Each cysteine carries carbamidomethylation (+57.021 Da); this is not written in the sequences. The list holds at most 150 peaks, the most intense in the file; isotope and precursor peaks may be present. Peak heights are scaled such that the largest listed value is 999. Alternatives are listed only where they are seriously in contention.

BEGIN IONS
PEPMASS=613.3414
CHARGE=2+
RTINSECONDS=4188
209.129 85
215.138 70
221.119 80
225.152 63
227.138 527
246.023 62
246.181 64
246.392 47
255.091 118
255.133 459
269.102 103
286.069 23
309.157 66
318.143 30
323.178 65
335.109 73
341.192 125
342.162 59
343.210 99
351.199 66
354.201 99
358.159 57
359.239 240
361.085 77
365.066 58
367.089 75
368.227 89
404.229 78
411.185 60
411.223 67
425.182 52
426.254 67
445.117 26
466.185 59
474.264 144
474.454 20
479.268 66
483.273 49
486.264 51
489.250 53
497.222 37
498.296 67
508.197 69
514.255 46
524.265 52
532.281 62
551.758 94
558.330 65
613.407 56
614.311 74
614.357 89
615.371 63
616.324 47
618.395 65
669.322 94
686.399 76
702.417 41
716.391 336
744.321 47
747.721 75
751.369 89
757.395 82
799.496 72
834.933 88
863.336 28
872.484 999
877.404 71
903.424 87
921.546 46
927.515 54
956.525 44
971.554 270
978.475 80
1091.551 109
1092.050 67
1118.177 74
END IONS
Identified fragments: 359.239 -> y3 +AIR; 474.264 -> y4 +D; 716.391 -> y6 +LE; 872.484 -> y8 +GV; 971.554 -> y9 +V; 255.133 -> b2 +[Delta:H(2)C(2)]-DL; 354.201 -> b3 +V; 411.223 -> b4 +G; 227.138 -> a2; 358.159 -> internal LED
Likeliest peptide: [Delta:H(2)C(2)]-DLVGVLEDAIR, 85% / something unlisted, 15%
Calculated mass: 1224.6714 Da
Matched intensity: 42%
Precursor neutral mass: 1224.668 Da

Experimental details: Sample: Arabidopsis thaliana. Sample details: extract: IgG bead affinity purification, in-gel tryptic digest. The peptides result from digestion with trypsin. These spectra were measured on maXis.